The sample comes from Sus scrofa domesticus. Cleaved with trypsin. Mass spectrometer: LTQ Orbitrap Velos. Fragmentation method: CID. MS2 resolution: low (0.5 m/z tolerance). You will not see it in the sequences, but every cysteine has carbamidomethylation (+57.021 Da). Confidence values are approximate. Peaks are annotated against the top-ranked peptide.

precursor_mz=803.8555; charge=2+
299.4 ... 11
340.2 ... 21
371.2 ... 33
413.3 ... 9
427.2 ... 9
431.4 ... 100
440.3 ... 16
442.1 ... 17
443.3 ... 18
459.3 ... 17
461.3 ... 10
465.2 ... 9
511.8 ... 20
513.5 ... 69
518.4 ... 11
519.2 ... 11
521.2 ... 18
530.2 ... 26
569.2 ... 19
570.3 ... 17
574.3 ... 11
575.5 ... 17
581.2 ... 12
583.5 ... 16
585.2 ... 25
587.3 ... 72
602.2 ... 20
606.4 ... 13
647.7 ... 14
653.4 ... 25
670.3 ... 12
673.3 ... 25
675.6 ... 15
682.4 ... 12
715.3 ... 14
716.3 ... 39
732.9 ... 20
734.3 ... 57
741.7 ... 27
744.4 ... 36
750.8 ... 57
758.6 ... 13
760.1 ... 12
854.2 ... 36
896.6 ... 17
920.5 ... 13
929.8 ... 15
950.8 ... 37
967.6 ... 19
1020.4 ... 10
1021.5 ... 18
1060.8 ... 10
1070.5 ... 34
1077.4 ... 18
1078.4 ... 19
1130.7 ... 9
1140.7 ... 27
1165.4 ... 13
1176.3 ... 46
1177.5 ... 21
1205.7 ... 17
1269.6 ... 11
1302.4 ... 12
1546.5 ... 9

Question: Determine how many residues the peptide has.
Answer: A total of 14 residues.

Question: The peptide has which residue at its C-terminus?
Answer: It is arginine (R).

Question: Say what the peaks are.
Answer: 431.4 [y3+]; 530.2 [y4+]; 587.3 [y5+]; 716.3 [y6+]; 1165.4 [y10+]; 583.5 [y10++]; 371.2 [b3+]; 442.1 [b4+]; 513.5 [b5+]; 673.3 [b6+]; 744.4 [b7+]; 1020.4 [b9+]; 1077.4 [b10+]; 1176.3 [b11+]; 413.3 [y3-H2O+]; 569.2 [y5-H2O+]; 1177.5 [b11+ M+1]

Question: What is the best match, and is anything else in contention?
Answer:
1. (-17.03)-QCVAACAFEGVQQR (0.99)

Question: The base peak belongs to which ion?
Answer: m/z 431.4 corresponds to y3+, i.e. the last 3 residues (QQR), charge 1+.

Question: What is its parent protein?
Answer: Lymphocyte antigen 6 family member K (LY6K, A0A4X1UTL0), residues 73 to 86.

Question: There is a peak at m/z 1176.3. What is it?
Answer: m/z: 1176.3 | Ion: b11+ | Description: the first 11 residues (QCVAACAFEGV), charge 1+